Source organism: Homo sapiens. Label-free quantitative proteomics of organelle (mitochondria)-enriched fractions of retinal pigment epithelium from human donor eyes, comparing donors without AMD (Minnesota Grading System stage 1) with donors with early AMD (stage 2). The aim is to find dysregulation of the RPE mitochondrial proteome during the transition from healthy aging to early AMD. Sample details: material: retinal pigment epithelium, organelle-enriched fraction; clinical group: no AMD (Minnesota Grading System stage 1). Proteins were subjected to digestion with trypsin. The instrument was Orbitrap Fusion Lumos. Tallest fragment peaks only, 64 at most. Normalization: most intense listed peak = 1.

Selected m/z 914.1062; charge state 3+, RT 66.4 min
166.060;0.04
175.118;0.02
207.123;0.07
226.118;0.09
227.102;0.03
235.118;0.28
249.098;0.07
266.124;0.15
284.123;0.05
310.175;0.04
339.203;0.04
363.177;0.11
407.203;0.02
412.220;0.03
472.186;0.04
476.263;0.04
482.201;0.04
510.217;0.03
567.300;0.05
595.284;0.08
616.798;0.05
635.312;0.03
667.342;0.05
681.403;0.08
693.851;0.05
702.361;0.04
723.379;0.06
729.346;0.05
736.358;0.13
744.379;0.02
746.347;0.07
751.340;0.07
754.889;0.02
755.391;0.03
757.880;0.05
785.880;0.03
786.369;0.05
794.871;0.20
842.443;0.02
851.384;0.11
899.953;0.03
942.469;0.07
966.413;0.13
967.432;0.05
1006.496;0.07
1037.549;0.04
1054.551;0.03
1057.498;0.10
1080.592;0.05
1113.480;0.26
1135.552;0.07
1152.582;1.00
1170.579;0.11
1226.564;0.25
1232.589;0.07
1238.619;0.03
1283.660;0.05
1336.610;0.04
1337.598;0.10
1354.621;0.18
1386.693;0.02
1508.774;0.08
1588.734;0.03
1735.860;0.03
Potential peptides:
- RIPVSQPGMADPHQLFDDTSSAQSR, probability 99%
Theoretical neutral mass: 2739.3035 Da
Explained intensity: 69%
Residues the ladder does not order: R1-Q6, P7-A10, S20-S24
Identified fragments: 175.118 (y1+), 207.123 (internal PH-CO), 226.118 (internal QP), 235.118 (internal PH), 266.124 (internal HQ), 284.123 (internal ADP), 363.177 (internal PHQ), 412.220 (internal PVSQ), 472.186 (internal PGMAD), 476.263 (internal PHQL), 635.312 (y6+), 681.403 (b6+), 693.851 (b13++), 736.358 (y7+), 746.347 (y13++), 757.880 (b14++), 794.871 (y14++), 851.384 (y8+), 966.413 (y9+), 1037.549 (b10+), 1113.480 (y10+), 1135.552 (b11-NH3+), 1152.582 (b11+), 1226.564 (y11+), 1336.610 (y12-H2O+), 1337.598 (y12-NH3+), 1354.621 (y12+), 1386.693 (b13+), 1588.734 (y14+)